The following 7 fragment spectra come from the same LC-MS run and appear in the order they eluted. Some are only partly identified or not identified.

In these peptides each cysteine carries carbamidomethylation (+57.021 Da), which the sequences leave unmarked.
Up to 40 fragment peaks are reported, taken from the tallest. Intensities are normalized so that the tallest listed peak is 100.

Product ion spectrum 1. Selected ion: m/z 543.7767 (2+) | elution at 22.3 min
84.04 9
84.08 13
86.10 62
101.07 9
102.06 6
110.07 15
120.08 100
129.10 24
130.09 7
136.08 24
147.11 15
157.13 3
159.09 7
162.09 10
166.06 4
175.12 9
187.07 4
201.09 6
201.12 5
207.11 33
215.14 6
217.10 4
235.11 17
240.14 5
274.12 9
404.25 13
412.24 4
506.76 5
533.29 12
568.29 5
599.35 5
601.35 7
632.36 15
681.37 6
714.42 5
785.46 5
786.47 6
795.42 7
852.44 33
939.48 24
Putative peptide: FSGYVESGLK, probability 99%
PTMs: none
Residues the ladder does not order: S7-L9
Peaks accounted for: {"120.08": "imm F", "86.10": "imm L/I", "207.11": "a2", "852.44": "y8", "136.08": "imm Y", "939.48": "y9", "129.10": "y1-H2O", "235.11": "b2", "632.36": "y6", "147.11": "y1", "404.25": "y4", "84.08": "imm K-NH3", "533.29": "y5", "274.12": "b3-H2O", "84.04": "imm E-H2O", "130.09": "y1-NH3", "795.42": "y7", "102.06": "imm E", "217.10": "b2-H2O"}

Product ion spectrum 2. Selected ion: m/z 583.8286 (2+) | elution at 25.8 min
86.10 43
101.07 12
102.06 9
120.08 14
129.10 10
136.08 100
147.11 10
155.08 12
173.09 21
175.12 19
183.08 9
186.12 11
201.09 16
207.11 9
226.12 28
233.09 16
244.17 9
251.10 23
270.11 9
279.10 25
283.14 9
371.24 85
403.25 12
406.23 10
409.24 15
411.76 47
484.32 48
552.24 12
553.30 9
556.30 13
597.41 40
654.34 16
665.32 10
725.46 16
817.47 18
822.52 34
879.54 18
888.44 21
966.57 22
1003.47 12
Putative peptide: EASGPQLLPVR, probability 99%
PTMs: none
Residues the ladder does not order: E1-A2, P9-V10
Peaks accounted for: {"371.24": "y3", "484.32": "y4", "411.76": "y7++", "86.10": "imm L/I", "597.41": "y5", "822.52": "y7", "226.12": "internal PQ", "966.57": "y9", "173.09": "a2", "175.12": "y1", "879.54": "y8", "725.46": "y6", "201.09": "b2", "155.08": "internal GP", "552.24": "b6-H2O", "403.25": "y7-NH3++", "101.07": "imm Q", "665.32": "b7-H2O", "283.14": "internal GPQ", "270.11": "b3-H2O", "183.08": "b2-H2O", "102.06": "a1"}
Probable second peptide in the scan: YDSFTFTASK, charge 2, m/z 583.77; its peaks: y1 147.11, b2 279.10, y4 406.23, y6 654.34, y8 888.44, y9 1003.47

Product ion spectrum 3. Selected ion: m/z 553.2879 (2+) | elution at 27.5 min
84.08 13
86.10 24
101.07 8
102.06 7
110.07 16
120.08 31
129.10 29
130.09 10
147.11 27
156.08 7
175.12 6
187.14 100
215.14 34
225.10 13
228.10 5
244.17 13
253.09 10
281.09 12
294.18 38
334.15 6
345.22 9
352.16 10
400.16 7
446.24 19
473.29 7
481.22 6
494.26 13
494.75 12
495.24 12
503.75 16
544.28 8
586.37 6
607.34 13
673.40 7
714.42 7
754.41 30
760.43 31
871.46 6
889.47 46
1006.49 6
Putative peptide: VN(deam)HFIAEFK, probability 99%
PTMs: deamidation on N2
Residues the ladder does not order: A6-E7
Peaks accounted for: {"294.18": "y2", "120.08": "imm F", "754.41": "y6", "129.10": "y1-H2O", "147.11": "y1", "86.10": "imm L/I", "446.24": "y7++", "110.07": "imm H", "503.75": "y8++", "225.10": "internal N(deam)H-CO", "607.34": "y5", "84.08": "imm K-NH3", "494.26": "y4", "495.24": "y8-NH3++", "494.75": "y8-H2O++", "130.09": "y1-NH3", "352.16": "b3", "253.09": "internal N(deam)H", "544.28": "precursor-H2O++", "102.06": "imm E", "334.15": "b3-H2O", "1006.49": "y8", "481.22": "b4-H2O"}
Probable second peptide in the scan: TLESSIQGLR, charge 2, m/z 552.31; its peaks: y1 175.12, b2 215.14, y3 345.22, y4 473.29, y5 586.37, y6 673.40, y7 760.43, y8 889.47

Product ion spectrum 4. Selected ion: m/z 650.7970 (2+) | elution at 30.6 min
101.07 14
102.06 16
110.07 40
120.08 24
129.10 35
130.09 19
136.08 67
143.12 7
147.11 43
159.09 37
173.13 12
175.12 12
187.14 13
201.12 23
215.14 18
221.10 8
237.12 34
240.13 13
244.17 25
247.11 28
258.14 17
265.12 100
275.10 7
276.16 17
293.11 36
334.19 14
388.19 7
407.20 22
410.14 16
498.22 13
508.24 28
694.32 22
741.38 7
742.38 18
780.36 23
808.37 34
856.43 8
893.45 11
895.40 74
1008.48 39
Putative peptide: EYLSNWTMEK, probability 99%
PTMs: none
Residues the ladder does not order: E1-Y2
Peaks accounted for: {"265.12": "a2", "895.40": "y7", "136.08": "imm Y", "147.11": "y1", "1008.48": "y8", "159.09": "imm W", "293.11": "b2", "129.10": "y1-H2O", "808.37": "y6", "508.24": "y4", "201.12": "internal LS", "694.32": "y5", "407.20": "y3", "130.09": "y1-NH3", "276.16": "y2", "258.14": "y2-H2O", "102.06": "a1", "173.13": "internal LS-CO", "388.19": "b3-H2O", "275.10": "b2-H2O"}

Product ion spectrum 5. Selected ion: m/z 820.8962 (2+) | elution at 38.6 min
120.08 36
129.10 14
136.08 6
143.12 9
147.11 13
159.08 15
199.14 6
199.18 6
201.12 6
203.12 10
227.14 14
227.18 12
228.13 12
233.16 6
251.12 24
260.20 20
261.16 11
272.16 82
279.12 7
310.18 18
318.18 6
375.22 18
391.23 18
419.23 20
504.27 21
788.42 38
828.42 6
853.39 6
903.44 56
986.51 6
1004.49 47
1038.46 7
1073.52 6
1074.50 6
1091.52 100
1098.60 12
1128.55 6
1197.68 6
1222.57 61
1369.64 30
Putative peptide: TGLFMSTN(deam)GNLEDLK, probability 99%
PTMs: deamidation on N8
Residues the ladder does not order: T1-G2, G9-L11
Peaks accounted for: {"1091.52": "y10", "272.16": "b3", "1222.57": "y11", "903.44": "y8", "1004.49": "y9", "788.42": "y7", "120.08": "imm F", "1369.64": "y12", "251.12": "internal FM-CO", "504.27": "y4", "260.20": "y2", "419.23": "b4", "375.22": "y3", "391.23": "a4", "159.08": "b2", "129.10": "y1-H2O", "147.11": "y1", "228.13": "internal NL", "261.16": "internal LF", "279.12": "internal FM", "318.18": "internal GLF", "1073.52": "y10-H2O", "233.16": "internal LF-CO", "853.39": "b8", "1074.50": "y10-NH3"}

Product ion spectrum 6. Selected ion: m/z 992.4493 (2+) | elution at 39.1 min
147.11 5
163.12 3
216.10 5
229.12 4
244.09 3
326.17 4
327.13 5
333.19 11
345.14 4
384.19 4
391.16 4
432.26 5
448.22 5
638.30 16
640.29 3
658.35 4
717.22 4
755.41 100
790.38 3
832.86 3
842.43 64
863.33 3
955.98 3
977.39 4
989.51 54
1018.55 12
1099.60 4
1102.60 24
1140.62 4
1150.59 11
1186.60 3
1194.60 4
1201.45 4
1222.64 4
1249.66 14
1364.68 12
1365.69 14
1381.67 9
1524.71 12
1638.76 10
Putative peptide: NTENCDFLFSPPEVTGR at M+1, probability 90%
PTMs: only the fixed ones
Residues the ladder does not order: N1-T2, P12-E13, T15-R17
Peaks accounted for: {"755.41": "y7", "842.43": "y8", "989.51": "y9", "1102.60": "y10", "1249.66": "y11", "1365.69": "y12 M+1", "1364.68": "y12", "1524.71": "y13", "333.19": "y3", "1638.76": "y14", "216.10": "b2", "432.26": "y4", "327.13": "b3-H2O", "345.14": "b3", "229.12": "internal EV", "717.22": "b6-NH3", "658.35": "y6", "326.17": "internal PEV", "244.09": "internal EN"}

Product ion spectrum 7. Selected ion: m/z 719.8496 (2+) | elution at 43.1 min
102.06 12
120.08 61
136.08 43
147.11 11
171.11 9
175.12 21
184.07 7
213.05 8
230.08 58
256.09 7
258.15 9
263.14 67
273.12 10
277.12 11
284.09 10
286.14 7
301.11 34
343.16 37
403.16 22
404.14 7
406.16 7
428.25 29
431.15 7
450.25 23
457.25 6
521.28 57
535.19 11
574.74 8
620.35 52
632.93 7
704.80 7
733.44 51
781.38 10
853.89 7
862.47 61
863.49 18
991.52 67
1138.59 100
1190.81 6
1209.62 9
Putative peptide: NN(deam)AFEELVAFQR, probability 70%; or N(deam)NAFEELVAFQR, probability 30%
The fragments leave the site open.
Peaks accounted for (top candidate): {"1138.59": "y9", "991.52": "y8", "862.47": "y7", "120.08": "imm F", "230.08": "b2", "521.28": "y4", "620.35": "y5", "733.44": "y6", "301.11": "b3", "450.25": "y3", "175.12": "y1", "102.06": "imm E", "277.12": "internal FE", "284.09": "b3-NH3", "273.12": "a3", "171.11": "internal VA", "1209.62": "y10", "213.05": "b2-NH3", "431.15": "b4-NH3", "406.16": "internal FEE"}

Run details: Origin (species): Homo sapiens. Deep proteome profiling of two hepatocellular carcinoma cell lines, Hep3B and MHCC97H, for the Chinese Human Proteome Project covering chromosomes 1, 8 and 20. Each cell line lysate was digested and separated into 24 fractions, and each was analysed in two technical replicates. Recorded for this sample: run type: fraction series; strain: Hep3B; material: cells; health: hepatocellular carcinoma; method: Q Exactive, data-dependent LC-MS/MS; fraction: fraction 4. Spectra were acquired by HCD fragmentation.